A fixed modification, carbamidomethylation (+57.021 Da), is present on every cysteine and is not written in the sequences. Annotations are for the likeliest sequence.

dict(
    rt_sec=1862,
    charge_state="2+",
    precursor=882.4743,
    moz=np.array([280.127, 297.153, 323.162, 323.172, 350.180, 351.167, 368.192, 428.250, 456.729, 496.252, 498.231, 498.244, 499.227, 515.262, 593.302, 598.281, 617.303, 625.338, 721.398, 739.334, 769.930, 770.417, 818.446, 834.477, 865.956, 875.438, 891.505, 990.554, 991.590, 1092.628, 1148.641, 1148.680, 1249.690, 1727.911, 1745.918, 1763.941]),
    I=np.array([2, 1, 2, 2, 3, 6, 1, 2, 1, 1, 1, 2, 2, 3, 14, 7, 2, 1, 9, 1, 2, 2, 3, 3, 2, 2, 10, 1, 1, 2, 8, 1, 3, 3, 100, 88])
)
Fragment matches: 496.252 = y4, 593.302 = y5 +P, 721.398 = y6 +K, 834.477 = y7 +I, 891.505 = y8 +G, 990.554 = y9 +V, 1148.641 = y11 +GT, 1249.690 = y12 +T, 625.338 = y12(2+), 769.930 = y15(2+) +AAF, 818.446 = y16(2+) +P, 297.153 = b3 +QPA, 368.192 = b4 +A, 515.262 = b5 +F, 280.127 = b3-NH3, 350.180 = b4-H2O, 351.167 = b4-NH3, 498.231 = b5-NH3, 1763.941 = parent
Peptide: QPAAFTGTVGIKPTYGR
Certainty: almost certain, 99%
Alternative assignments: none
Error: -1.5 ppm | Intensity explained: 54% | Bond coverage: 12 of 16 | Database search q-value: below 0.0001 | Protein: Glutamyl-tRNA(Gln) amidotransferase subunit A (gatA, B8GZJ5) | Measured neutral mass: 1762.934 Da | Stretches of unproven order: G7-T8, T14-R17

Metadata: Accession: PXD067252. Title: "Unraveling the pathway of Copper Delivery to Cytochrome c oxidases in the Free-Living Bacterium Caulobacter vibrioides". The sample originates from Caulobacter vibrioides NA1000. Sample details: strain: NA1000; material: whole cells. Protein digestion was performed with trypsin. Source instrument: timsTOF Pro.